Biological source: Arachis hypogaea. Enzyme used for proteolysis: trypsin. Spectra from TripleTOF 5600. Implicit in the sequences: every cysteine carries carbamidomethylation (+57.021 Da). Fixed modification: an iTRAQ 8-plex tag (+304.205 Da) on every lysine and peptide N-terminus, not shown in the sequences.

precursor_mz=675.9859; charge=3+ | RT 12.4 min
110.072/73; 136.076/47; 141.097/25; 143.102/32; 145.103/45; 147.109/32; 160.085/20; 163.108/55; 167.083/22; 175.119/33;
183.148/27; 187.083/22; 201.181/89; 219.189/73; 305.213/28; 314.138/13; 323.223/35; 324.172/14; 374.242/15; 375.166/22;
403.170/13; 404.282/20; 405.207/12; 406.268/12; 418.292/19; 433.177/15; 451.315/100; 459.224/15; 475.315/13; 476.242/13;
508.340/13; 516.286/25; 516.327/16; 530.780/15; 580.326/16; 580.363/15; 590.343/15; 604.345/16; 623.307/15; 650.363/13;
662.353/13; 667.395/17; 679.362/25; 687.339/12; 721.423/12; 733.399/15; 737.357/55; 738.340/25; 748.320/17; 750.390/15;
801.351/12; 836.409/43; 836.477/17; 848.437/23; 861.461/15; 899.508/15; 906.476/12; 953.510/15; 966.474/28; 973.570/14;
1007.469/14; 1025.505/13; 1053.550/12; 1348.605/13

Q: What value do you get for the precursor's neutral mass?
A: The neutral mass is 2024.936 Da, from (m/z − 1.00728) × 3.

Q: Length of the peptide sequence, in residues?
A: 15 amino acid residues.

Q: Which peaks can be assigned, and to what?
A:
immonium H: 110.07
immonium Y: 136.08
y1: 175.12
tag ion: 305.21
y3: 405.21
y4-NH3: 459.22
y4: 476.24
b2: 516.33
y9 2+: 530.78
y5: 623.31
b3-NH3: 662.35
b3: 679.36
b4-NH3: 733.40
y6: 737.36
b4: 750.39
y7: 836.41
b6: 966.47
a7: 1025.51
b7: 1053.55

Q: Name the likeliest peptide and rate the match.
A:
* PNYATDSHVNFATER (confidence 99%)

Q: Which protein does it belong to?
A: Beta-glucosidase (Ahy_B10g105922, A0A444X9J0), residues 810 to 824 (shared; other genes: 1).

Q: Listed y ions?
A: y1, y3, y4, y5, y6, y7 and y9.

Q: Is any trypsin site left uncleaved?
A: The peptide contains none.